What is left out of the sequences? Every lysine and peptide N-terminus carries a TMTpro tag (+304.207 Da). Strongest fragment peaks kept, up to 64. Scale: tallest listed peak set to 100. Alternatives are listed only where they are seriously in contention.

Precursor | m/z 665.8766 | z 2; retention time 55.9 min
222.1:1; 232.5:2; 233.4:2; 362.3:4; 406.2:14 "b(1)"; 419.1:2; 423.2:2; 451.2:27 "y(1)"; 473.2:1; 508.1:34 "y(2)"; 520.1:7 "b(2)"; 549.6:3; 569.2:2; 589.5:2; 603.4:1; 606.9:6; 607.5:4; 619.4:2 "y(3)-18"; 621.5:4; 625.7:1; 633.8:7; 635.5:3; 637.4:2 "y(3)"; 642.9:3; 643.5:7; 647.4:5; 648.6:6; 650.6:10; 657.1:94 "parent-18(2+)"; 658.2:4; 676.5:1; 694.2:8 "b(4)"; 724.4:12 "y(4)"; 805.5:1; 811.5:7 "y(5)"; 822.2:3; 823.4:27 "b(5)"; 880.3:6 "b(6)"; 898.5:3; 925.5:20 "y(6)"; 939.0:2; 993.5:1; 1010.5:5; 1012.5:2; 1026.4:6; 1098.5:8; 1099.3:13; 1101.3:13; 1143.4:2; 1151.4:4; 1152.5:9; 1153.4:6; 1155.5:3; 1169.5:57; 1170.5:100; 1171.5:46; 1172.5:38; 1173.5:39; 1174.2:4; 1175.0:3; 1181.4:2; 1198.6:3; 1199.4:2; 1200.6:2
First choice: TNSSEGK [99%]
Formula: C43[13C]14H97N11[15N]4O20 | Mass error: +0.1 ppm | Share of listed intensity explained: 36% | Bonds covered: 6 of 6 | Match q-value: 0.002 | Protein match: PIH1 domain-containing protein 1 (Pih1d1, Q9CQJ2) | Residues: 58-64 | Species: Mus musculus | Precursor neutral mass: 1329.739 Da

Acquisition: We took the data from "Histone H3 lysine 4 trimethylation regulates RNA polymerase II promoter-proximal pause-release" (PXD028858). Origin (species): Mus musculus. The proteins had been digested by trypsin. Instrument: Orbitrap Fusion Lumos (fragmentation by CID). Low-resolution MS/MS; allow 0.5 m/z on fragment masses.